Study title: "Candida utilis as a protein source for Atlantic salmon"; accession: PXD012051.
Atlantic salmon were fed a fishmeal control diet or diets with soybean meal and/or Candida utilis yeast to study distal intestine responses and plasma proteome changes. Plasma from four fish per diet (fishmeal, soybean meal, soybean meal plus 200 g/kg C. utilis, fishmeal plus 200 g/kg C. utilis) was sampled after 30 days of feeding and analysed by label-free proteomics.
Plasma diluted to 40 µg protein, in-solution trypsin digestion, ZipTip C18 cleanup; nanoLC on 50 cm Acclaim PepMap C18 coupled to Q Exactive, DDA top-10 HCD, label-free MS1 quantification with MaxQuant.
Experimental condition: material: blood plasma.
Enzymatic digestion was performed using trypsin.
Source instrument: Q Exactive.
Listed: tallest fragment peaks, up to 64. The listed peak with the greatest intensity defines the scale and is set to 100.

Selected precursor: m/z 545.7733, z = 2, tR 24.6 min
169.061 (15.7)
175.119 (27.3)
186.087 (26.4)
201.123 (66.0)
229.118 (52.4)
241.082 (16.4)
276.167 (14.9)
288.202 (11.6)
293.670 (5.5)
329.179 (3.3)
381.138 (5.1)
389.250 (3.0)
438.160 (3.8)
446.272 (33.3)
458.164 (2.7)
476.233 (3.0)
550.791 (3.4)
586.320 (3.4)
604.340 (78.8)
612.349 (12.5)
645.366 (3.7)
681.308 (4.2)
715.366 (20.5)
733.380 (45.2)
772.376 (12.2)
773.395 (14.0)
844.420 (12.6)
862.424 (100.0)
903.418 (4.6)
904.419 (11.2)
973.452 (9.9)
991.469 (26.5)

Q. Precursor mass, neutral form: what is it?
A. Result 1089.532 Da; calc: (m/z − 1.00728) × 2.

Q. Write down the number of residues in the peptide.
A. Residues: 10.

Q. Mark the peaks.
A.
| m/z | ion |
|---|---|
| 175.119 | y1 |
| 276.167 | y2 |
| 389.250 | y3 |
| 446.272 | y4 |
| 604.340 | y6 |
| 733.380 | y7 |
| 862.424 | y8 |
| 991.469 | y9 |
| 229.118 | b2 |
| 293.670 | y6-H2O^2 |
| 715.366 | y7-H2O |
| 844.420 | y8-H2O |
| 973.452 | y9-H2O |
| 201.123 | a2 |
| 329.179 | internal-GTGI |

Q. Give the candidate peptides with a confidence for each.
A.
- VEEEGTGITR, 99%

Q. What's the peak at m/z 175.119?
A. What appears at m/z 175.119 is y1, namely the last residue (R), charge 1+.

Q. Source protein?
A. Alpha-2-macroglobulin (LOC106612537, A0ABM3FAY5), residues 335 to 344 (not unique: other genes encoding it, 1).